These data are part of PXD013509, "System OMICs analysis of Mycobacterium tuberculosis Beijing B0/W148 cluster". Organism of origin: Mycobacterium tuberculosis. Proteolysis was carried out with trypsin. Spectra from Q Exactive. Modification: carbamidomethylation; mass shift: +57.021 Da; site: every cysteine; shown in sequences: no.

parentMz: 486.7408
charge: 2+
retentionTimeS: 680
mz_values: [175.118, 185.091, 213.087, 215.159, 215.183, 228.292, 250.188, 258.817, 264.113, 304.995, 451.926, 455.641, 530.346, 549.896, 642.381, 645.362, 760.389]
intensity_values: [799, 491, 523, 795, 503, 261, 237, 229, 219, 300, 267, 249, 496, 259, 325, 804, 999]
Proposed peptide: DPDDKNIR, 99%
PTMs: none; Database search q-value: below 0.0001; Protein match: Aspartate aminotransferase (Rv3722c, O69689); Location: 385-392; Observed mass: 971.467 Da; Stretches of unproven order: D1-P2, K5-I7
Labelled peaks:
* 760.389 = y6
* 645.362 = y5
* 175.118 = y1
* 213.087 = b2
* 530.346 = y4
* 185.091 = a2